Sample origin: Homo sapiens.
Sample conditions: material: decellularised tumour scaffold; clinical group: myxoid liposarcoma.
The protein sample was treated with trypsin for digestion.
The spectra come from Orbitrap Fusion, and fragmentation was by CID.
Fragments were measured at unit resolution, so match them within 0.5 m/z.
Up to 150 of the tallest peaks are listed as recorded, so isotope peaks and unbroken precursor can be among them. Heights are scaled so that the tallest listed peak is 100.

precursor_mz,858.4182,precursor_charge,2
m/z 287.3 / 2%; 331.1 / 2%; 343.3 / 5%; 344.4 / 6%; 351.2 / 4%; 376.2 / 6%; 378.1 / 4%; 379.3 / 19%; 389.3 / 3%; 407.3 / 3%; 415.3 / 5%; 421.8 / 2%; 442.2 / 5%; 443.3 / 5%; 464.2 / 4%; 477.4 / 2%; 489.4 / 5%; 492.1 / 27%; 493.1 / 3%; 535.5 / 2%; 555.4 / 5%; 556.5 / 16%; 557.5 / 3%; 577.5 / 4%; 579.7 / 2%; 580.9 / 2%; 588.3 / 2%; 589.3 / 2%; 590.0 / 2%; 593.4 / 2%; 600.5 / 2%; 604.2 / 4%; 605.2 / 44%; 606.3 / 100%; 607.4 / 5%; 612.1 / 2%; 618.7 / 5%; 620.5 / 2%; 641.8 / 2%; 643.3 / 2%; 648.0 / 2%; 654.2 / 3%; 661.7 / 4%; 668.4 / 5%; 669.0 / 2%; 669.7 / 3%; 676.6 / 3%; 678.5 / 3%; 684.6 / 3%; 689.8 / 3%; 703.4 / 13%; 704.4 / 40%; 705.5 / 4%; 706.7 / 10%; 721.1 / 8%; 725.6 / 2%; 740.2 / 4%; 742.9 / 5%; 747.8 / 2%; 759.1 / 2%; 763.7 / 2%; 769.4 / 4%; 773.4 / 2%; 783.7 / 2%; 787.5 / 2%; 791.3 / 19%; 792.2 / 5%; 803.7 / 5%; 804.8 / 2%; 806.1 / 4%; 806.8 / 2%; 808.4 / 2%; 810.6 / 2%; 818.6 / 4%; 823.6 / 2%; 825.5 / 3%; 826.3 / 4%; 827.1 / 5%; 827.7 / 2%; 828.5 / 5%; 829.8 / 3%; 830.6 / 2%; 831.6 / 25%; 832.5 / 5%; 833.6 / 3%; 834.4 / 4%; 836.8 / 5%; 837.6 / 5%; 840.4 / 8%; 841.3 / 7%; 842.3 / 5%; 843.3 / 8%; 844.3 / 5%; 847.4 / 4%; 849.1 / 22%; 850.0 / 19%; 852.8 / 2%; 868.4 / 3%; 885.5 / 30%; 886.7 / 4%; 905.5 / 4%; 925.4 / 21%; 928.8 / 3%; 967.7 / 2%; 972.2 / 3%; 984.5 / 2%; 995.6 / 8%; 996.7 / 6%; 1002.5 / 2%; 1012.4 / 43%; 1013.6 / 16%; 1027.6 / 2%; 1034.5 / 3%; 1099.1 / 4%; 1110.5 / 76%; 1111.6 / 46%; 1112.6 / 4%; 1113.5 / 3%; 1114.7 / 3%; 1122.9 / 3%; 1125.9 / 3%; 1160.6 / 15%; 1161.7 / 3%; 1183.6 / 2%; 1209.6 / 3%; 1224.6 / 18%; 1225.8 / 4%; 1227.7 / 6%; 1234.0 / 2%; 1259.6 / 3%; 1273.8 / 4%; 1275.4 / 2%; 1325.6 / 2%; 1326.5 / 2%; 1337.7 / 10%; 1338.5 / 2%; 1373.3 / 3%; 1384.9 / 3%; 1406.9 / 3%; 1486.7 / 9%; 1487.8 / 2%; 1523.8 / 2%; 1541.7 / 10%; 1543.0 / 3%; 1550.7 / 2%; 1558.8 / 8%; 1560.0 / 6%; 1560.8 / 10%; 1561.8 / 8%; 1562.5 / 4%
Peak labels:
606.3,y5
721.1,y6
868.4,y7
925.4,y8
1012.4,y9
556.5,y10 2+
1224.6,y11
1337.7,y12
379.3,b1
492.1,b2
605.2,b3
704.4,b4
791.3,b5
995.6,b7
1110.5,b8
1325.6,b10
1541.7,b12
589.3,y5-NH3
703.4,y6-H2O
773.4,b5-H2O
351.2,a1
464.2,a2
493.1,b2 M+1
607.4,y5 M+1
705.5,b4 M+1
792.2,b5 M+1
996.7,b7 M+1
1013.6,y9 M+1
1225.8,y11 M+1
1326.5,b10 M+1
Proposed peptide: (tmt)-C(mmts)LLVSGFDSQSER [near certain]
Theoretical neutral mass: 1714.8221 Da
Share of listed intensity explained: 49%
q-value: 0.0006
Protein match: Coronin-7 (CORO7, P57737)
Location: 695-707